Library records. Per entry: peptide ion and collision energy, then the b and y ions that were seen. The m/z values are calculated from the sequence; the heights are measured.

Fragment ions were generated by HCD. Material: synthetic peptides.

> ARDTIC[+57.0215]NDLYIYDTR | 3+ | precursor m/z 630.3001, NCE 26
175.119 (0.02) = y1
228.146 (0.01) = b2
276.167 (0.41) = y2
277.632 (0.01) = y4(2+)
334.174 (0.08) = y5(2+)
359.171 (0.02) = b6(2+)
391.194 (0.13) = y3
415.706 (0.07) = y6(2+)
416.193 (0.02) = b7(2+)
444.220 (0.04) = b4
472.248 (0.01) = y7(2+)
473.706 (0.37) = b8(2+)
530.248 (0.09) = b9(2+)
554.257 (0.73) = y4
557.304 (0.26) = b5
611.780 (0.09) = b10(2+)
666.798 (0.01) = y10(2+)
667.341 (0.79) = y5
717.335 (0.12) = b6
830.404 (1.00) = y6
943.488 (0.12) = y7
946.405 (0.53) = b8
1058.515 (0.04) = y8
1059.489 (0.34) = b9
1172.558 (0.03) = y9
1222.552 (0.16) = b10
1332.589 (0.01) = y10
1335.636 (0.01) = b11

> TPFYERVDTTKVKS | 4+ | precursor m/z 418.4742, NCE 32
106.050 (0.26) = y1
199.108 (0.19) = b2
231.158 (0.05) = y4(2+)
234.145 (0.84) = y2
281.682 (0.05) = y5(2+)
332.205 (0.24) = y6(2+)
333.213 (0.32) = y3
345.205 (0.02) = y9(3+)
388.219 (0.04) = y10(3+)
442.574 (0.34) = y11(3+)
461.308 (0.23) = y4
491.596 (0.52) = y12(3+)
504.743 (0.12) = b8(2+)
517.304 (0.10) = y9(2+)
523.947 (0.36) = y13(3+)
562.356 (0.11) = y5
581.825 (0.62) = y10(2+)
663.357 (1.00) = y11(2+)
736.891 (0.44) = y12(2+)
1008.479 (0.05) = b8
1109.526 (0.07) = b9

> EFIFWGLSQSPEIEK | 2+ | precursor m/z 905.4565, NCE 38
147.113 (0.11) = y1
276.155 (0.09) = y2
277.118 (1.00) = b2
389.239 (0.15) = y3
390.202 (0.18) = b3
615.335 (0.52) = y5
702.367 (0.25) = y6
780.372 (0.04) = b6
830.425 (0.06) = y7
917.457 (0.18) = y8
1030.542 (0.04) = y9
1087.563 (0.20) = y10
1273.642 (0.06) = y11

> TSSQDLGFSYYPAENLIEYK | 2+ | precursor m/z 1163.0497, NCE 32
147.113 (0.08) = y1
189.087 (0.12) = b2
310.176 (0.22) = y2
404.178 (0.06) = b4
439.219 (0.18) = y3
519.205 (0.26) = b5
552.303 (0.18) = y4
665.387 (0.14) = y5
689.310 (0.08) = b7
779.430 (0.25) = y6
908.472 (0.07) = y7
1076.562 (1.00) = y9
1239.626 (0.35) = y10
1402.689 (0.16) = y11
1489.721 (0.22) = y12
1636.789 (0.08) = y13
1693.811 (0.26) = y14

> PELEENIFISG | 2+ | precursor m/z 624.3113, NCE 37
163.071 (0.70) = y2
227.103 (0.48) = b2
276.155 (0.03) = y3
340.187 (0.43) = b3
423.224 (0.03) = y4
469.229 (0.47) = b4
598.272 (0.39) = b5
712.315 (1.00) = b6
825.399 (0.56) = b7
972.467 (0.03) = b8

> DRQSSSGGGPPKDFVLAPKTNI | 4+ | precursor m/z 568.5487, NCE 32
132.102 (0.12) = y1
246.145 (0.02) = y2
272.135 (0.05) = b2
286.674 (0.20) = y5(2+)
322.192 (0.04) = y6(2+)
347.193 (0.06) = y3
400.194 (0.04) = b3
416.681 (0.03) = b9(2+)
465.207 (0.05) = b10(2+)
475.287 (0.08) = y4
487.226 (0.09) = b4
559.316 (0.04) = y10(2+)
572.340 (1.00) = y5
574.258 (0.10) = b5
577.781 (0.04) = b12(2+)
635.295 (0.50) = b13(2+)
642.334 (0.02) = b19(3+)
643.377 (0.29) = y6
661.290 (0.10) = b6
676.017 (0.02) = b20(3+)
708.829 (0.75) = b14(2+)
714.031 (0.07) = b21(3+)
718.311 (0.08) = b7
720.417 (0.02) = y13(2+)
756.461 (0.16) = y7
758.363 (0.54) = b15(2+)
775.333 (0.10) = b8
814.905 (0.14) = b16(2+)
832.354 (0.31) = b9
850.424 (0.06) = b17(2+)
929.407 (0.07) = b10
1154.555 (0.03) = b12

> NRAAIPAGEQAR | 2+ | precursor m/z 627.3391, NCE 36
175.119 (0.32) = y1
246.156 (0.04) = y2
271.151 (0.19) = b2
312.185 (0.03) = b6(2+)
342.188 (0.05) = b3
364.688 (0.07) = y7(2+)
374.215 (0.18) = y3
376.214 (0.02) = b8(2+)
413.226 (0.10) = b4
440.735 (0.01) = b9(2+)
503.257 (0.01) = y4
526.310 (0.43) = b5
560.279 (0.05) = y5
570.318 (0.05) = y11(2+)
631.316 (0.05) = y6
694.399 (0.09) = b7
728.369 (1.00) = y7
751.421 (0.11) = b8
841.453 (0.16) = y8
880.464 (0.30) = b9
912.490 (0.23) = y9
983.527 (0.47) = y10
1008.522 (0.07) = b10
1079.559 (0.09) = b11

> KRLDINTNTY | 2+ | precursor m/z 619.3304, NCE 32
182.081 (0.57) = y1
283.129 (0.73) = y2
285.203 (0.10) = b2
370.724 (0.07) = b6(2+)
397.172 (0.03) = y3
398.287 (0.05) = b3
421.248 (0.16) = b7(2+)
478.270 (0.39) = b8(2+)
513.314 (0.68) = b4
528.793 (0.23) = b9(2+)
626.398 (0.40) = b5
740.441 (0.81) = b6
841.489 (0.48) = b7
955.532 (1.00) = b8
1056.580 (0.09) = b9
1109.559 (0.03) = y9

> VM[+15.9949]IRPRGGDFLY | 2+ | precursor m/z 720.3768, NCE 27
182.081 (0.17) = y1
247.111 (0.07) = b2
295.165 (0.08) = y2
385.229 (0.03) = b6(2+)
499.764 (1.00) = b9(2+)
516.296 (0.07) = b4
597.325 (0.15) = y10(2+)
629.840 (0.22) = b11(2+)
924.457 (0.20) = y8